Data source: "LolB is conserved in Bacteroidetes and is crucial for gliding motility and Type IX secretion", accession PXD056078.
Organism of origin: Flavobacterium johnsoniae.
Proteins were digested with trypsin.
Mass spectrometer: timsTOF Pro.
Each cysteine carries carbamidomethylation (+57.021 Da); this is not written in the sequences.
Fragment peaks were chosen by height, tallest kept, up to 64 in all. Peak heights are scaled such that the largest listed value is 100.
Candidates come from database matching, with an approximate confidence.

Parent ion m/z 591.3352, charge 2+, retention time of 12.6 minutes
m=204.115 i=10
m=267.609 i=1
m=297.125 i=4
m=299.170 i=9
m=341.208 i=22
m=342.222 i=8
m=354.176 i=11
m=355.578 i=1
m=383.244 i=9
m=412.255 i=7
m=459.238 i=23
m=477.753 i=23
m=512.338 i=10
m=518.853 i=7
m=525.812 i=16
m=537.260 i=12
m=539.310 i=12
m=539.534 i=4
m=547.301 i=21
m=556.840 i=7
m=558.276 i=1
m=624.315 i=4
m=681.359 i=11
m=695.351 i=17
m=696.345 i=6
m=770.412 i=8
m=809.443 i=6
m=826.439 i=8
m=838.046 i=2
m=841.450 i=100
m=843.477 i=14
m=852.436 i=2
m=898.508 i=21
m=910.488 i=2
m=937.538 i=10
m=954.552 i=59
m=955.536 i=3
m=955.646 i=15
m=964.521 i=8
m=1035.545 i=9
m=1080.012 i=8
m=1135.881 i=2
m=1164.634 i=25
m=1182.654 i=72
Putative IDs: {"NLIASGDKVHK": "99%"}
PTMs: none
Chemical formula: C51H88N16O16
Calculated mass: 1180.6564 Da
Mass error: -0.5 ppm
Matched intensity: 34%
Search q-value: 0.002
Observed mass: 1180.656 Da
Identified fragments:
| m/z | ion |
|---|---|
| 841.450 | y8 |
| 954.552 | y9 |
| 898.508 | b9 |
| 1035.545 | b10 |
| 383.244 | y3 |
| 770.412 | y7 |
| 412.255 | b4 |